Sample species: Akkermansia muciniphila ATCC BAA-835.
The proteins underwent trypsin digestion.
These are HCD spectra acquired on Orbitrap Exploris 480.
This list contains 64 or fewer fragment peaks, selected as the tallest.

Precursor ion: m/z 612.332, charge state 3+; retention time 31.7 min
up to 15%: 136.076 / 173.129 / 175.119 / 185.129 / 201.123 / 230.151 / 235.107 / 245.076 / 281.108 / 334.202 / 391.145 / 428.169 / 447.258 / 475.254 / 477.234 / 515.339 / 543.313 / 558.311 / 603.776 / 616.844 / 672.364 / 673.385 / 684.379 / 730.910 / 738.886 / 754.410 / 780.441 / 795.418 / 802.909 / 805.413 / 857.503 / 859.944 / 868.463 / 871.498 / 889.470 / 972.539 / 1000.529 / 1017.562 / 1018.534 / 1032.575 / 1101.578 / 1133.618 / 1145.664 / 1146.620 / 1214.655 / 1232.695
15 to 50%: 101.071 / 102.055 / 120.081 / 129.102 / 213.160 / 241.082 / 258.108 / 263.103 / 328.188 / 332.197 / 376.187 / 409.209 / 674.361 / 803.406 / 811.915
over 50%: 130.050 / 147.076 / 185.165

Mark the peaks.
101.071 Q immonium | 102.055 E immonium | 120.081 F immonium | 130.050 y1-NH3 | 147.076 y1 | 173.129 int(VT-CO) | 185.165 a2 | 201.123 int(VT) | 213.160 b2 | 230.151 int(TK) | 235.107 int(DF-CO) | 245.076 int(DE) | 258.108 y2-H2O | 263.103 int(DF) | 328.188 b3 | 376.187 int(LDF) | 391.145 y3 | 447.258 a4 | 475.254 b4 | 477.234 int(DFLT) | 672.364 y12-NH3^2+ | 673.385 b12^2+ | 754.410 y13^2+ | 780.441 b14^2+ | 802.909 y14-H2O^2+ | 803.406 y14-NH3^2+ | 811.915 y14^2+ | 859.944 y15-NH3^2+ | 868.463 y15^2+ | 889.470 y8 | 1000.529 b9-NH3 | 1017.562 b9 | 1145.664 b10 | 1146.620 y10

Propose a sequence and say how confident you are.
VLDFLTKEAKVTVDEQ [99%]

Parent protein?
Trigger factor (tig, B2UQZ3), residues 421 to 436.

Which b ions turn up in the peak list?
b2, b3, b4, b9, b10, b12 and b14.

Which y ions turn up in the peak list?
y1, y3, y8, y10, y13, y14 and y15.

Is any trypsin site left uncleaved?
It contains 2, located after K7 and K10.